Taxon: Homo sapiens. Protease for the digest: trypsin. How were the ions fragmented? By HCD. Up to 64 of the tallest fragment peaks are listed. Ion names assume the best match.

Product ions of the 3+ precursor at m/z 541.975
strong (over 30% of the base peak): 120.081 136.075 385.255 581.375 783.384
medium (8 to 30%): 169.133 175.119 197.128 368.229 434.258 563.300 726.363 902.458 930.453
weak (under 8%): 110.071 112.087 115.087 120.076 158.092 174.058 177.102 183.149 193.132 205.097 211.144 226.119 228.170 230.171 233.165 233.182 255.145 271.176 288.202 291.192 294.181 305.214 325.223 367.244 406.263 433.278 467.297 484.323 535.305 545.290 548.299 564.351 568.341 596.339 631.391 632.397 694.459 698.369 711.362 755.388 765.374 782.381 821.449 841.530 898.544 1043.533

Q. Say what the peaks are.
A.
112.087	immonium R-NH3
120.081	immonium F
136.075	immonium Y
158.092	y1-NH3
169.133	internal PV-CO
175.119	y1
177.102	internal GF-CO
183.149	internal LP-CO
193.132	y3++
197.128	internal PV
205.097	internal GF
211.144	internal LP
271.176	y2-NH3
288.202	y2
291.192	y5++
294.181	internal PVP
305.214	whole tag
367.244	y3-H2O
368.229	y3-NH3
385.255	y3
406.263	a1
434.258	b1
467.297	y4-NH3
484.323	y4
535.305	a2
545.290	b2-H2O
563.300	b2
564.351	y5-NH3
581.375	y5
694.459	y6
698.369	a3
726.363	b3
755.388	a4
765.374	b4-H2O
783.384	b4
841.530	y7
898.544	y8
902.458	a5
930.453	b5
1043.533	b6

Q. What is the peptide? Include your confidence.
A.
  [+304.2071]-EEYGFLPVPLR: confident, 99%

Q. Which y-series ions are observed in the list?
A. y1, y2, y3, y4, y5, y6, y7 and y8.

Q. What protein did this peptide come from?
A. Procollagen galactosyltransferase 1 (COLGALT1, Q8NBJ5), residues 286 to 296.

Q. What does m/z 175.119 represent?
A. m/z 175.119 is labelled y1, which refers to the last residue (R), charge 1+.